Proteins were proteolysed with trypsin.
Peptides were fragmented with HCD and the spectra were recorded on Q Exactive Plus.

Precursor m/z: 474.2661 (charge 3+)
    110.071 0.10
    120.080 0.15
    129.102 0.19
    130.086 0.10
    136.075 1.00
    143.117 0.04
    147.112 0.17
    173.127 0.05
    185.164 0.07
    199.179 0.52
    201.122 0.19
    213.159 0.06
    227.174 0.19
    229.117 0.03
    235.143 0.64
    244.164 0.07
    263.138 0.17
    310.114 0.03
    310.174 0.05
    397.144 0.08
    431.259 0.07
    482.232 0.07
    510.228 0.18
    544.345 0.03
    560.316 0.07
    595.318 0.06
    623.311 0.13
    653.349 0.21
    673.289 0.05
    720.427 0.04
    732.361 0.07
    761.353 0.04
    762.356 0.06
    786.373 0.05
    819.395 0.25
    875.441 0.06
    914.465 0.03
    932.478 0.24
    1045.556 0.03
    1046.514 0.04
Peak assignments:
- 147.112: y1
- 310.174: y2
- 560.316: y4
- 732.361: y6
- 819.395: y7
- 932.478: y8
- 1045.556: y9
- 263.138: b2
- 129.102: y1-H2O
- 130.086: y1-NH3
- 914.465: y8-H2O
- 235.143: a2
- 173.127: int. LS-CO
- 185.164: int. VL-CO
- 199.179: int. LI-CO
- 201.122: int. LS
- 213.159: int. VL
- 227.174: int. LI
- 310.114: int. GDH
- 397.144: int. SGDH
- 110.071: imm. H
- 136.075: imm. Y
Rank 1: YVLILSGDHIYK, 99%
PTMs: none
Precursor error: +0.2 ppm
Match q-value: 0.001